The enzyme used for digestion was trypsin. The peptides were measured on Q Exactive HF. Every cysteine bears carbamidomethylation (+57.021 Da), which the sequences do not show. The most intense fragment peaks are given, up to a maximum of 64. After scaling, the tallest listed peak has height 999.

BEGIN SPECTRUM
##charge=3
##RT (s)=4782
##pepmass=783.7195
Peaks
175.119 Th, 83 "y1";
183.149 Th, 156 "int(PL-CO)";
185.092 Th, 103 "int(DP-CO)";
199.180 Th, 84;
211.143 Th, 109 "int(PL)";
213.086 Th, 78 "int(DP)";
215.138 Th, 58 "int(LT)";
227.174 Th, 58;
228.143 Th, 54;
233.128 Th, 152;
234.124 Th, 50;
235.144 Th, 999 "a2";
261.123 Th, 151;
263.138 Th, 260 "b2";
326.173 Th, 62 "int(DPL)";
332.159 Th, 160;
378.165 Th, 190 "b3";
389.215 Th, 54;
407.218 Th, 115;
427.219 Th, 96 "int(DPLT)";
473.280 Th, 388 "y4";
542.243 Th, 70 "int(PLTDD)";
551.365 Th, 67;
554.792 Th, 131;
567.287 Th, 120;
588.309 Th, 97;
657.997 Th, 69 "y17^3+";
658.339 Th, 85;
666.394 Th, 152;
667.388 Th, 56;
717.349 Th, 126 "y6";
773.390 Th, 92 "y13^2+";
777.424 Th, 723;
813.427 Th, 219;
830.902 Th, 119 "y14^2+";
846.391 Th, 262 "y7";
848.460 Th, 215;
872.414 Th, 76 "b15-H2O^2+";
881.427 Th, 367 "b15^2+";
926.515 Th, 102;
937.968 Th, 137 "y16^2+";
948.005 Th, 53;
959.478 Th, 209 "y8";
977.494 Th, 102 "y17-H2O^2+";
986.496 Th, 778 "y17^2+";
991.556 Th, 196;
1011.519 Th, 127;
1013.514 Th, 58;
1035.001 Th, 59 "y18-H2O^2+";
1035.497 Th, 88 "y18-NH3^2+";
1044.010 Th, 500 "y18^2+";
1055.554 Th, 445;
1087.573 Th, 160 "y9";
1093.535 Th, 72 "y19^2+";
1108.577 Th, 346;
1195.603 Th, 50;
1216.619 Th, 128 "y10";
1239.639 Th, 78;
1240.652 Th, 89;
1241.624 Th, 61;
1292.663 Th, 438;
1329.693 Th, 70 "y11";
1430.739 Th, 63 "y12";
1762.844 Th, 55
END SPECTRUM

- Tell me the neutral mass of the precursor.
  2348.137 Da. Working: subtract the proton mass 1.00728 from the m/z, then multiply by 3.

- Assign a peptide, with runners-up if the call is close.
  YVDPLTDDTLEKIEEDGIQR - near certain, 99%
Apparently also in the isolation window: ARPLLDM(ox)LEPSPYAPISAFSR (3+), giving b2 228.143, b5 551.365, y5 567.287, b6 666.394, y7 777.424, b7 813.427, y8 848.460, b8 926.515, y9 1011.519, b9 1055.554, y10 1108.577, y11 1195.603, b11 1239.639, y12 1292.663